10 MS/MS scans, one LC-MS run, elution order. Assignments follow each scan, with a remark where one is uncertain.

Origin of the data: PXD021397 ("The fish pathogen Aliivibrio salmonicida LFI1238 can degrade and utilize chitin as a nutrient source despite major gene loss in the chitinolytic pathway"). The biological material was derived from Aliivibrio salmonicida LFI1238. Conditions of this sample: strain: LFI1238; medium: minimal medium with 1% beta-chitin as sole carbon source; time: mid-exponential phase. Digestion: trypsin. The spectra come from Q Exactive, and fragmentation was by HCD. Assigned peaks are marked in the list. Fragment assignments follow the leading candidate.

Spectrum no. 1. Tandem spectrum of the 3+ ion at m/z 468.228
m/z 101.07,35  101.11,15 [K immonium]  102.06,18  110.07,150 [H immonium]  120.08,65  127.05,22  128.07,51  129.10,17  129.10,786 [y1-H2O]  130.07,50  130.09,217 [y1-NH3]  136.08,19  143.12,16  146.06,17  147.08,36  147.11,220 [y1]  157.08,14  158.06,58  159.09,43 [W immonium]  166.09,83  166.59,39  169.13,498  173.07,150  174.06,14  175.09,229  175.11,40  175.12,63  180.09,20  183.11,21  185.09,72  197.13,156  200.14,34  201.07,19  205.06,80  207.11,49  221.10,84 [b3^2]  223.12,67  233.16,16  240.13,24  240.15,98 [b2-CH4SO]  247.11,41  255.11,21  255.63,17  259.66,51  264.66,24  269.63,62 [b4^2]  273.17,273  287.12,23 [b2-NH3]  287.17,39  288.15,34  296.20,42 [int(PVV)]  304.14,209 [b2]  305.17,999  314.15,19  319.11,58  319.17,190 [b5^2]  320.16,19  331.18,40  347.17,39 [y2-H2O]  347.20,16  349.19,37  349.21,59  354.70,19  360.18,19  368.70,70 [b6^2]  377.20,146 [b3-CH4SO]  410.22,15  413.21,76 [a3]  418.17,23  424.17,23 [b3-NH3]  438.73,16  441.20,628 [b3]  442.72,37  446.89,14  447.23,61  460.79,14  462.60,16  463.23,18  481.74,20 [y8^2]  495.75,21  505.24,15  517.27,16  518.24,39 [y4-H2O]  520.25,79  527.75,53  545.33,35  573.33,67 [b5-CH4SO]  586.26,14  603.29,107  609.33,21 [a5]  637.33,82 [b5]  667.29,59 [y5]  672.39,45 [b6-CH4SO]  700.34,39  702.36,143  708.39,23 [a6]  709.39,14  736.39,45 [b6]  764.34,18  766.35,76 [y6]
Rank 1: M(+15.99)RHPVVMGNW(+31.99)K
Chance of being right: 0.80
Could also be: M(+15.99)RHPVVM(+31.99)GNWK 0.10
The doubt is over which residue is modified.

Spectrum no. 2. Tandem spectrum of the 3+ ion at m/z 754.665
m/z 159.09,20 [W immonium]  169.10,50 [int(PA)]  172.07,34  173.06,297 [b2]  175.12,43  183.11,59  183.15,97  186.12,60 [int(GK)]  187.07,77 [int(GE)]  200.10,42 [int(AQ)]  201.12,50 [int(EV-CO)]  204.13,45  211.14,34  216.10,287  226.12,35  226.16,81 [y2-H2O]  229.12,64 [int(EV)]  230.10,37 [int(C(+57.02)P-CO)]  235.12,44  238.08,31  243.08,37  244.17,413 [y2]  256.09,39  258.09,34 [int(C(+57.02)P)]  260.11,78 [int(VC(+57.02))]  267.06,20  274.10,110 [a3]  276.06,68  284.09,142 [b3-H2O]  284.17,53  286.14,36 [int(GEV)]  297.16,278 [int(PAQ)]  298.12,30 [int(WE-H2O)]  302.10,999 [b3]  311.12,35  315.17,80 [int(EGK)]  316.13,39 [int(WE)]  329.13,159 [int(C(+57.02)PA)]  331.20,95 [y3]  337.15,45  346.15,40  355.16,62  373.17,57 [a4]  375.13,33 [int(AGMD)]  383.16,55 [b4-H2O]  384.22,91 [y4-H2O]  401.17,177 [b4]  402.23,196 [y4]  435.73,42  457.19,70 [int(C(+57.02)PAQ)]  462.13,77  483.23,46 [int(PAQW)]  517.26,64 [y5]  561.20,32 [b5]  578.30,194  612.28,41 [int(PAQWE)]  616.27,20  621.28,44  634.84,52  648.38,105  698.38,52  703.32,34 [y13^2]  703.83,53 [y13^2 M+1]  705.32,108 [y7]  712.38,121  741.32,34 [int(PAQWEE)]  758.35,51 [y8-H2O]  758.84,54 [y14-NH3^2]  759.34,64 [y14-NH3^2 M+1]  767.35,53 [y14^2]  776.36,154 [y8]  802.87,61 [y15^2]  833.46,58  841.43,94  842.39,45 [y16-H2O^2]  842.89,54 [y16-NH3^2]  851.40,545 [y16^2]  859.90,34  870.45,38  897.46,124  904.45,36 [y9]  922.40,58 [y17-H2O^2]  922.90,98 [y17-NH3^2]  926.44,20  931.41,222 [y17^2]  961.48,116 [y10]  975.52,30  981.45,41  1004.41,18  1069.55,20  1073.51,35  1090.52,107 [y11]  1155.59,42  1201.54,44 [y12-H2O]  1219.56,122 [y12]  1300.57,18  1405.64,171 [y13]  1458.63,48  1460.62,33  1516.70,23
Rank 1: N(+0.98)GEVC(+57.02)PAQWEEGKAGMDASPK
Chance of being right: 0.98

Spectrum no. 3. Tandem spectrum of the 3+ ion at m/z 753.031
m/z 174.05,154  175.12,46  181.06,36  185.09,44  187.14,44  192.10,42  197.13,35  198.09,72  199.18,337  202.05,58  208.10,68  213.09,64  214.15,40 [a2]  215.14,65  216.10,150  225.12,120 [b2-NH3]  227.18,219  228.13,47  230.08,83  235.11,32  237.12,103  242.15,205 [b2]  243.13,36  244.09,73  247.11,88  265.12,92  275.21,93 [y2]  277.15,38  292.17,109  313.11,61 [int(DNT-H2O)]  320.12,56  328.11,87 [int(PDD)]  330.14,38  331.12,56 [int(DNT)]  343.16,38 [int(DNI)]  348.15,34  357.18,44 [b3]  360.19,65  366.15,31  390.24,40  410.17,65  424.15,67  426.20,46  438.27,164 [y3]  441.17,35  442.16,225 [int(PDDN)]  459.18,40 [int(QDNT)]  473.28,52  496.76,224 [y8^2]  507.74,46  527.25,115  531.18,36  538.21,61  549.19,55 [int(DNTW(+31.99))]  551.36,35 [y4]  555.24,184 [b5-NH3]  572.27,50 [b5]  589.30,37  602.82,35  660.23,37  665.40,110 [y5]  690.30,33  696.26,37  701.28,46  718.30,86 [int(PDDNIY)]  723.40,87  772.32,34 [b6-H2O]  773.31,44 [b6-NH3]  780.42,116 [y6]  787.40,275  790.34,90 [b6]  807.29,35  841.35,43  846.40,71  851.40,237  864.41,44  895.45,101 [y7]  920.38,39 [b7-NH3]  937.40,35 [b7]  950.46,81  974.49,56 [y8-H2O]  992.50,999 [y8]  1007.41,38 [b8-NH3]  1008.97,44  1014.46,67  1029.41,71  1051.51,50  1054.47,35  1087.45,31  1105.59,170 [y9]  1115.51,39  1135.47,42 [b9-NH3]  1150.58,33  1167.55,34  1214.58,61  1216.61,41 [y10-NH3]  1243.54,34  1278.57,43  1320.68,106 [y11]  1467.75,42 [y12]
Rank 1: IQDNTW(+31.99)FSQLPDDNIYKK
Chance of being right: 0.90

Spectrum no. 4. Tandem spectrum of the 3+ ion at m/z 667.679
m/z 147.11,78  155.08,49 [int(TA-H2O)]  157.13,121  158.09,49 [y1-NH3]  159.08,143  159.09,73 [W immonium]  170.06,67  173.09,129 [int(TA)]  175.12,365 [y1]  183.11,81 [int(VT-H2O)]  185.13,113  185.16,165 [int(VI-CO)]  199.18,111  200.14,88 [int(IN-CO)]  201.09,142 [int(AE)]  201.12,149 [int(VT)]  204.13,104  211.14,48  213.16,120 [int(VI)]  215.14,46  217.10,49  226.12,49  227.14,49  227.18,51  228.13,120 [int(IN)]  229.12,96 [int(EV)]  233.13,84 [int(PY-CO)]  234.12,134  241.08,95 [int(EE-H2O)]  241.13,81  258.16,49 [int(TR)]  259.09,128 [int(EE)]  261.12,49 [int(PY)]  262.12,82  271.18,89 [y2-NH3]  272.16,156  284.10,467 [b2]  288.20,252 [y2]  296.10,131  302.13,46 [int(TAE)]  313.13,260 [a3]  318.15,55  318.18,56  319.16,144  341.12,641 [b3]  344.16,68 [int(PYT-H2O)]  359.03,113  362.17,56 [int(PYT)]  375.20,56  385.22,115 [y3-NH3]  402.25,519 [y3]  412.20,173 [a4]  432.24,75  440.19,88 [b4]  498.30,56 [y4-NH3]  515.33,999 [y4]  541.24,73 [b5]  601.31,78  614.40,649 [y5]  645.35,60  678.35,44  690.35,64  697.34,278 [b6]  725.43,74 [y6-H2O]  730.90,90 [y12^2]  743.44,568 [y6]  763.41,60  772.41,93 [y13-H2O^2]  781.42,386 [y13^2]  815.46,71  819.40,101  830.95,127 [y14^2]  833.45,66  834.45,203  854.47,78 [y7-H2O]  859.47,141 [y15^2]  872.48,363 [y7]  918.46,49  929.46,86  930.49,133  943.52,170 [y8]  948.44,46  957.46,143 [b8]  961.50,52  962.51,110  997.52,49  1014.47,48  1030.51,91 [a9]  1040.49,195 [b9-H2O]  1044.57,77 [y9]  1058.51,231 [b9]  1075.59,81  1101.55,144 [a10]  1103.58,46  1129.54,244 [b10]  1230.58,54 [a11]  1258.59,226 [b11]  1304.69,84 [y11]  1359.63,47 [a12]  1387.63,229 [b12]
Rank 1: WN(-17.03)GVTRPYTAEEVINLR
Chance of being right: 0.75

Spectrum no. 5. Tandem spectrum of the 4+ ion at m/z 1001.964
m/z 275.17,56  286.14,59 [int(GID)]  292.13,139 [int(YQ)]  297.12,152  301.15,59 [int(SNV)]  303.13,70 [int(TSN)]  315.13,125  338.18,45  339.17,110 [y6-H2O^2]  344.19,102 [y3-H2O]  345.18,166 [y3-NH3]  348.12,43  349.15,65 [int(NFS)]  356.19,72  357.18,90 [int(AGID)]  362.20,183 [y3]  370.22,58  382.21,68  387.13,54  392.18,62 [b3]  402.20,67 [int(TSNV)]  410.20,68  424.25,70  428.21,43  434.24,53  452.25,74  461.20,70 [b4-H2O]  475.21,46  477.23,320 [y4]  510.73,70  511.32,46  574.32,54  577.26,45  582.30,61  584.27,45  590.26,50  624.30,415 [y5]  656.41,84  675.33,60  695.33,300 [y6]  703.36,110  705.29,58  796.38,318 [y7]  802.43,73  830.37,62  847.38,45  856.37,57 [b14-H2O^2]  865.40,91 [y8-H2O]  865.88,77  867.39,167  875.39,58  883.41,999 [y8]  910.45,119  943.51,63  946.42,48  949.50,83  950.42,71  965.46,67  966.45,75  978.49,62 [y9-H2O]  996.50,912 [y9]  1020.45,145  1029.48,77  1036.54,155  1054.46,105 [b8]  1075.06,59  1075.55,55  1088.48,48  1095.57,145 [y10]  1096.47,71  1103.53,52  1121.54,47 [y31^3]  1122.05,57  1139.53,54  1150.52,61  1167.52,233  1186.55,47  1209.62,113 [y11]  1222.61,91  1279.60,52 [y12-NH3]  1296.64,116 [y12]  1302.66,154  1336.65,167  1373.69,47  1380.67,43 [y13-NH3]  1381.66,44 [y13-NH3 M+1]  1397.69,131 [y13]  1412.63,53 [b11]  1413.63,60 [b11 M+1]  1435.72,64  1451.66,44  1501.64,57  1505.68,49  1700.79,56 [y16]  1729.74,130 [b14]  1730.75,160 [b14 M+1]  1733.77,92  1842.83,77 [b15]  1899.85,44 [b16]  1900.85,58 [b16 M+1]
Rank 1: IDYSYQFHPNFSTEIGYAGIDGMTSNVISTAFDQSK as its M+1 isotope
Chance of being right: 0.98

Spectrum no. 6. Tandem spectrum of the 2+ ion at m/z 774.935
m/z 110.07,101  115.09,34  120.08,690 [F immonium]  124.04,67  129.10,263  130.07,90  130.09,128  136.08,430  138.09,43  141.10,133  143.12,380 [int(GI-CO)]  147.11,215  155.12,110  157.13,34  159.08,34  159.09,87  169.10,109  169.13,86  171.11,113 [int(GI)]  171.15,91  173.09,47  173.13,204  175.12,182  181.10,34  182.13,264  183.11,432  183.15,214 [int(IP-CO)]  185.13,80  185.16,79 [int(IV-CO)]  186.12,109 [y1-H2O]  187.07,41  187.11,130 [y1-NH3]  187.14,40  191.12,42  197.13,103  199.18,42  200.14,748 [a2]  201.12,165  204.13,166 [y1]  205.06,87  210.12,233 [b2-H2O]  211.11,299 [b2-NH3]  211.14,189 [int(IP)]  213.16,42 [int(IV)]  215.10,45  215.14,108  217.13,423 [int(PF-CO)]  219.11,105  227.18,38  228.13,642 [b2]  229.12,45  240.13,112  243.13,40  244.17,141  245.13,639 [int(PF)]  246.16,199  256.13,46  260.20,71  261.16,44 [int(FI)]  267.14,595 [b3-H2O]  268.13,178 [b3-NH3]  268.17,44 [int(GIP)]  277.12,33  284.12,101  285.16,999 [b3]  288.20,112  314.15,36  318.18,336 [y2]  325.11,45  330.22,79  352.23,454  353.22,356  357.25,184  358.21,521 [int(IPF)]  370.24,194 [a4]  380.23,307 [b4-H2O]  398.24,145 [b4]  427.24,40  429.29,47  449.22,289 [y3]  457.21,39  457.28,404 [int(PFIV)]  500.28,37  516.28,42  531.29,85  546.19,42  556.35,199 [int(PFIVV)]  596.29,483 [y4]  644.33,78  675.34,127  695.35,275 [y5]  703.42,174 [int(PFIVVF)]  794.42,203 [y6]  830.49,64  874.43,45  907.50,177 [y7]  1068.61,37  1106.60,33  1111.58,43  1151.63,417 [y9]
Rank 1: QVGIPFIVVFMNK(+57.02)
Chance of being right: 0.65
Could also be: QVGIPFIVVFM(+57.02)NK 0.05
The doubt is over which residue is modified.

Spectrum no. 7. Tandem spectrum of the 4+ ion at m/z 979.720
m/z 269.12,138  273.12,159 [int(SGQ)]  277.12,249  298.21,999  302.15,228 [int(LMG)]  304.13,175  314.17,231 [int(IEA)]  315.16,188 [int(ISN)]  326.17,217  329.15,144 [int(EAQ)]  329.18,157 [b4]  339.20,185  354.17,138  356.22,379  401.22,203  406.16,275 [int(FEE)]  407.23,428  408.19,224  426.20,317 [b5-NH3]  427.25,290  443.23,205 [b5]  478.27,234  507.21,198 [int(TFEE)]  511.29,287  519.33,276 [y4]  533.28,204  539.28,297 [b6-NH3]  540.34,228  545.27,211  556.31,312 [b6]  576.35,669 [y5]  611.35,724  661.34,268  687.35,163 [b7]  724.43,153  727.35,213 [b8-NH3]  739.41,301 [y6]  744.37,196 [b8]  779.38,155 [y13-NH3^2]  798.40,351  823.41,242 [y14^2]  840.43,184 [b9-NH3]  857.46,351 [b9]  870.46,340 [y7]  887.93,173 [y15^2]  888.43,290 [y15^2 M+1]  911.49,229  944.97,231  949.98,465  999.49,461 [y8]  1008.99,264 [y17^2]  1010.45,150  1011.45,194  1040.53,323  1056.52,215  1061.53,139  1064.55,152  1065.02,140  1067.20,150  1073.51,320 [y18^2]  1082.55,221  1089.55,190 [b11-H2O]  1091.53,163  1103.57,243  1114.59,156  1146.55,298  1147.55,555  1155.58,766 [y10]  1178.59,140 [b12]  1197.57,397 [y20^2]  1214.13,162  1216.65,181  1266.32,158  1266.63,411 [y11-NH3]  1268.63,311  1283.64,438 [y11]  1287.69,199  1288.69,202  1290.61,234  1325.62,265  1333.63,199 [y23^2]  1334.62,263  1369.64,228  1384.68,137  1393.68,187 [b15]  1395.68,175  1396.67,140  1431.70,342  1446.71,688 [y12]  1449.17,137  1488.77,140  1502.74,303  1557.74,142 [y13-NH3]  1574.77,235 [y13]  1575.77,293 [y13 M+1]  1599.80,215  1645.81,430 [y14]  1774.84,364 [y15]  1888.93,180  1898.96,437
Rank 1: AGISNLMGLYSAASGQTFEEIEAQYQGVEMYGPFKK as its M+1 isotope
Chance of being right: 0.85
Could also be: AGISNLMGLYSAASGQ(+0.98)TFEEIEAQYQGVEMYGPFKK 0.10
Either deamidation, or the instrument picked a heavier isotope.

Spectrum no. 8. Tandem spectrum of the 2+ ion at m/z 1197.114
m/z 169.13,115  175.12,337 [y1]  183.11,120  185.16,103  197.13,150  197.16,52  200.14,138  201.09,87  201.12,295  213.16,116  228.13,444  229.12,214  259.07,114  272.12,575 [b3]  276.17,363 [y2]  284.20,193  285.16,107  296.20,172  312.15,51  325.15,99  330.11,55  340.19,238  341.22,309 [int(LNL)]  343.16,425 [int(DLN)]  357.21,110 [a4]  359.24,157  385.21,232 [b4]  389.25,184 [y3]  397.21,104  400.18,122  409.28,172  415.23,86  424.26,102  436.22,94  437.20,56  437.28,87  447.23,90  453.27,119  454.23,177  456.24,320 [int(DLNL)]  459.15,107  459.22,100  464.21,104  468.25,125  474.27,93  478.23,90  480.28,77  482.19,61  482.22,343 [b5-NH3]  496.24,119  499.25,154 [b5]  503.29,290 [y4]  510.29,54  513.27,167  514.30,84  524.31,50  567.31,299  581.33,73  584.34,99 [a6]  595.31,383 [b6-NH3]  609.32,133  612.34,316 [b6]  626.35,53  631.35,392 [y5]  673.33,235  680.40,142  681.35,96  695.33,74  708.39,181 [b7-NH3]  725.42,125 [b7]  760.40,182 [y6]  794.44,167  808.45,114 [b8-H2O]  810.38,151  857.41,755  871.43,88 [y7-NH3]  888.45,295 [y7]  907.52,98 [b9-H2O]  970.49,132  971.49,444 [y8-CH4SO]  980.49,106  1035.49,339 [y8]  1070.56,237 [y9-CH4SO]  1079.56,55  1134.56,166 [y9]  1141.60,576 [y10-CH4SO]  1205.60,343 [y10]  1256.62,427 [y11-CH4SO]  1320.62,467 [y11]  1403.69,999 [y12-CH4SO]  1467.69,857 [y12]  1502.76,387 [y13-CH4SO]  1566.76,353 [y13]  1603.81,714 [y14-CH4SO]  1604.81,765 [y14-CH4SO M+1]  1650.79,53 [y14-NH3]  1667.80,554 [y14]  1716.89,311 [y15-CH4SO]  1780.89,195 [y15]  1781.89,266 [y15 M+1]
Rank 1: GVDLNLLTVFDAVM(+15.99)QEQNITR as its M+1 isotope
Chance of being right: 0.99

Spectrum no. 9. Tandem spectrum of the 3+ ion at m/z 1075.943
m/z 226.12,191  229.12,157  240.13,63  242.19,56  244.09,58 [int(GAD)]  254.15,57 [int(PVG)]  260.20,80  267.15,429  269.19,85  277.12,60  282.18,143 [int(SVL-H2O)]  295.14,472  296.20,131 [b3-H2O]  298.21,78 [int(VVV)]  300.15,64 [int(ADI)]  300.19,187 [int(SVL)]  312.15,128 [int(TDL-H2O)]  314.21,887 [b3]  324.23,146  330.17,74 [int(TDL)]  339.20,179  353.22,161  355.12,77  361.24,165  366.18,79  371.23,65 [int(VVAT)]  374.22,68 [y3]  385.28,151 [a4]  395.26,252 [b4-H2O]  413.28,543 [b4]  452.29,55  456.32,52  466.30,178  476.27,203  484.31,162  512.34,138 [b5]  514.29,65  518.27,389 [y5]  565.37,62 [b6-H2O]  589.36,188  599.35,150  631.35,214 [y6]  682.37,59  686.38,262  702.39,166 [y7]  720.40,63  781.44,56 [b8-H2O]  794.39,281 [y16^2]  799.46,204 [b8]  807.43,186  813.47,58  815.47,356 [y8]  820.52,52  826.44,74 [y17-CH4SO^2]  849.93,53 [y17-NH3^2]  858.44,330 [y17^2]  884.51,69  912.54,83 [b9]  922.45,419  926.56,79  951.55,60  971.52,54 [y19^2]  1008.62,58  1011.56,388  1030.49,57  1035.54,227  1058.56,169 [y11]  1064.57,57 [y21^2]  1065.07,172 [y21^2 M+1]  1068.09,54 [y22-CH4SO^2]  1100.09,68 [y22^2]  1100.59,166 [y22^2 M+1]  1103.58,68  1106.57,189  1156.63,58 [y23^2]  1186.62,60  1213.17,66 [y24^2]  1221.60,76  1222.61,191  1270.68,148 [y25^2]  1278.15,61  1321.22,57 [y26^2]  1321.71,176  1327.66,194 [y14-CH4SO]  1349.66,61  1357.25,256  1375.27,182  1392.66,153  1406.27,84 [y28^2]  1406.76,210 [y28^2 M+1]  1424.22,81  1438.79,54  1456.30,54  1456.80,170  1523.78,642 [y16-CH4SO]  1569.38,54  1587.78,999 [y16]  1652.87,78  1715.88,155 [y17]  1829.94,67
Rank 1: TLVVVATDLLASVLLKPVGEM(+15.99)GADIAIGSAQR as its M+2 isotope
Chance of being right: 0.99

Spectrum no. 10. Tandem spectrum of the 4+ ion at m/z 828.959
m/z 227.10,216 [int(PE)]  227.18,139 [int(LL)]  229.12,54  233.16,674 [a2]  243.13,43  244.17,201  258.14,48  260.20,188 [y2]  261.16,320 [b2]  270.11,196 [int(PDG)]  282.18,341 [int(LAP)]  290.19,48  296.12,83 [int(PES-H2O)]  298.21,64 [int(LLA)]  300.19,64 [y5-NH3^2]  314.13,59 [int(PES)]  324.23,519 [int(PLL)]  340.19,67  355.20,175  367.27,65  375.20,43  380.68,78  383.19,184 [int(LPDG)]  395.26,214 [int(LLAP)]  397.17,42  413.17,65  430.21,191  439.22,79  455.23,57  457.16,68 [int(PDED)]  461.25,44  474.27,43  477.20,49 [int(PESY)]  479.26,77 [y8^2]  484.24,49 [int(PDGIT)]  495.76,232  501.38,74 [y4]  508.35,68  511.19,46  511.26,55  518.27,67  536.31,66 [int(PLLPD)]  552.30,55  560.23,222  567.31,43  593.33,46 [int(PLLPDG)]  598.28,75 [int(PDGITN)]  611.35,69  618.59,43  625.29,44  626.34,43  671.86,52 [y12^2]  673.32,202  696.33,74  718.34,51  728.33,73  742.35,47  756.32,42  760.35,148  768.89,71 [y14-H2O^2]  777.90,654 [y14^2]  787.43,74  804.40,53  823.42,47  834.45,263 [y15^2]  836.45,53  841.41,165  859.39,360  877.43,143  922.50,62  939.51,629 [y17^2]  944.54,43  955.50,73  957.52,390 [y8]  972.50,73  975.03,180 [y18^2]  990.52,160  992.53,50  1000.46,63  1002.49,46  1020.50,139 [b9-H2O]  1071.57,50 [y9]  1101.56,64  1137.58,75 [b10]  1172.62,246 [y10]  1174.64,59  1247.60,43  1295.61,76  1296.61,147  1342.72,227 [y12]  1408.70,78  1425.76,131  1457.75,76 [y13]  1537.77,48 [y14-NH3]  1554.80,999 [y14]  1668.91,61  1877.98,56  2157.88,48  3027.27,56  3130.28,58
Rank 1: IFPESYTISVLLAPLLPDGITNPDEDKILK as its M+1 isotope
Chance of being right: 0.90